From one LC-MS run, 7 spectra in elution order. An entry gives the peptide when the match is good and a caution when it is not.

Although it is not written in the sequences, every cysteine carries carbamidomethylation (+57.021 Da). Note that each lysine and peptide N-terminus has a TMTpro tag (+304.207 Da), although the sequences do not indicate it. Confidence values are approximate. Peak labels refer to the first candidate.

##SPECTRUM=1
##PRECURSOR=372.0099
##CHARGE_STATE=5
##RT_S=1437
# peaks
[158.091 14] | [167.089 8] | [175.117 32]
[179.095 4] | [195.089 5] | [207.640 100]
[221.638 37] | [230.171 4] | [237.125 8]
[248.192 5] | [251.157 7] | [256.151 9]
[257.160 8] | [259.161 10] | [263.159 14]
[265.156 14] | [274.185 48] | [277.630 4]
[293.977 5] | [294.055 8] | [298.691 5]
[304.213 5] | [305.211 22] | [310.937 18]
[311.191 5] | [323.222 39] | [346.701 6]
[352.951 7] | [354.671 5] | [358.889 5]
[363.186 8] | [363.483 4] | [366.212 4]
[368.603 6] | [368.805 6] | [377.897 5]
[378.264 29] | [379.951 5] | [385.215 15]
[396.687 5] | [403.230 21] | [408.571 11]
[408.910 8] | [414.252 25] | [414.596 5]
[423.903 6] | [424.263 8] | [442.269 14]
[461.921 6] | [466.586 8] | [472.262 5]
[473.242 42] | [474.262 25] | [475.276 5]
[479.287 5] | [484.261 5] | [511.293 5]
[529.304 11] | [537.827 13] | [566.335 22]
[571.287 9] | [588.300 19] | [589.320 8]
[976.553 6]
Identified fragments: no ion series assigned
Sequence: unassigned

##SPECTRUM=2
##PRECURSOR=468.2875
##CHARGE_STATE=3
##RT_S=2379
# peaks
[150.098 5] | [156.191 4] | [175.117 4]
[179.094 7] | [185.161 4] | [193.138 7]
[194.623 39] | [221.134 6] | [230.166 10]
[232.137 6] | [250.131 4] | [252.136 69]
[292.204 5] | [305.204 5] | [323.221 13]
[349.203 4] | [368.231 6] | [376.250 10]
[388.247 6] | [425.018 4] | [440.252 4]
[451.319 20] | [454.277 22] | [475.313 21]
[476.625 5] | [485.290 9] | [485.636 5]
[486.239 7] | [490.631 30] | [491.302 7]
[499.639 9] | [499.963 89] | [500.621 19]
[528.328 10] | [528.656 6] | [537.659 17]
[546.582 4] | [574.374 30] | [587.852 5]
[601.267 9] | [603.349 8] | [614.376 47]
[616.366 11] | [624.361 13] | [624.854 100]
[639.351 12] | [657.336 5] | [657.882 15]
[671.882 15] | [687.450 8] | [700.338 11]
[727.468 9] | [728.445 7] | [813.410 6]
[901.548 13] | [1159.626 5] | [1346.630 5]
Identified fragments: no ion series assigned
Sequence: no confident match

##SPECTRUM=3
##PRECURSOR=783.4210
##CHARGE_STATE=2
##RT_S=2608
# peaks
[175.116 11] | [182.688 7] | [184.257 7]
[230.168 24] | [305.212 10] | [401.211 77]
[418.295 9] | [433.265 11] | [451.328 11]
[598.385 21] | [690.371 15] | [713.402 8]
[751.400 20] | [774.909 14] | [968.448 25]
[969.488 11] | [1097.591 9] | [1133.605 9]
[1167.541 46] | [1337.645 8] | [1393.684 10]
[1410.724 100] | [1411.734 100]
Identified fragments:
| m/z | ion |
|---|---|
| 305.212 | whole tag |
| 433.265 | b1 |
| 451.328 | y1 |
| 598.385 | y2 |
| 690.371 | b3 |
| 713.402 | y3 |
| 774.909 | precursor-NH3(2+) |
| 968.448 | b5 |
Sequence: QQEYDFK
Match probability: 75%
Close rivals: another sequence or form 25%

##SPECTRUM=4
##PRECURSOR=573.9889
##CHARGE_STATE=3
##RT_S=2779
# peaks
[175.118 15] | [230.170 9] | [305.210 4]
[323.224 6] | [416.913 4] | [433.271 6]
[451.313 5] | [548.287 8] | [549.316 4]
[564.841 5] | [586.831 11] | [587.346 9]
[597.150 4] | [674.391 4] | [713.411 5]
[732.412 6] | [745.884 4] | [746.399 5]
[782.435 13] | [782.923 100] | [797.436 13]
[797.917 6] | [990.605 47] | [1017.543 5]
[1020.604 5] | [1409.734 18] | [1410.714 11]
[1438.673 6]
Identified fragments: no ion series assigned
Sequence: unidentified

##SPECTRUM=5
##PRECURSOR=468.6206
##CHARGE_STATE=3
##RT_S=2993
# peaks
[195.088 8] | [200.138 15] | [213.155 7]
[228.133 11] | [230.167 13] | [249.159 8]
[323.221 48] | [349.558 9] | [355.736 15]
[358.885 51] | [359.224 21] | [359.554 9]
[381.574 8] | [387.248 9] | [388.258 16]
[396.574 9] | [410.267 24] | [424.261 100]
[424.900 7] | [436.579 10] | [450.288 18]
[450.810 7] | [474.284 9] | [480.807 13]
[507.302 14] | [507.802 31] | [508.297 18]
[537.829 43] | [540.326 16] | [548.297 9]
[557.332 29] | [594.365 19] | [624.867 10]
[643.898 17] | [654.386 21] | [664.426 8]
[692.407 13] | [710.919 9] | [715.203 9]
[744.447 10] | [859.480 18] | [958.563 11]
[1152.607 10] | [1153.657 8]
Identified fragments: no ion series assigned
Sequence: no peptide assigned

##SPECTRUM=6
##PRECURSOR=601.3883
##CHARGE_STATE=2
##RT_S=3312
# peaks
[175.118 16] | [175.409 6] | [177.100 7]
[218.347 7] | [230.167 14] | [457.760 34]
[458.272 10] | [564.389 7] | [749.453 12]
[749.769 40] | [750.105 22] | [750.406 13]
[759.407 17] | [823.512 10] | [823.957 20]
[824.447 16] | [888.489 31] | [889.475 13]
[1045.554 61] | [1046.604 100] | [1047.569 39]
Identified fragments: no ion series assigned
Sequence: not identified

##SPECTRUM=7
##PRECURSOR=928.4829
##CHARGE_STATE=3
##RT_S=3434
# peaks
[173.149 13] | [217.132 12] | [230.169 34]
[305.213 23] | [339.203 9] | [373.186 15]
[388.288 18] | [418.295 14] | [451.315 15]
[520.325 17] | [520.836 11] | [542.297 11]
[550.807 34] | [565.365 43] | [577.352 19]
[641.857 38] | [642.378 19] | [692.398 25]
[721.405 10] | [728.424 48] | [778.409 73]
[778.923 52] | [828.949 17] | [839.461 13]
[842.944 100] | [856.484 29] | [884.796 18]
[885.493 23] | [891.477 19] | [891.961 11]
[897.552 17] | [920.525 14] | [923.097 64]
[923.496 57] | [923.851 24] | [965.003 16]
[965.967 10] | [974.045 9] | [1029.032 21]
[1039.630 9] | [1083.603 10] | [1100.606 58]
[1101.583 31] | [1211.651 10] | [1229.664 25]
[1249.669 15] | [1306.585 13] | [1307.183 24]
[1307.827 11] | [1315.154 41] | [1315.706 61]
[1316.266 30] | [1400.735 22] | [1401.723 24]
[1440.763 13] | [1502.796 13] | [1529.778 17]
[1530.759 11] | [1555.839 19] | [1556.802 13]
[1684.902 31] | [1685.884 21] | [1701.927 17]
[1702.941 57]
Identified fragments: no ion series assigned
Sequence: unassigned

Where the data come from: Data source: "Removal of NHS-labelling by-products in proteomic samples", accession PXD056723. Organisms in this study: Homo sapiens and Bos taurus. Sample conditions: strain: Expi293; material: cell line tryptic peptides; treatment: Tris quench. Enzymatic digestion was performed using trypsin. Fragmentation by HCD; spectra measured on Orbitrap Ascend.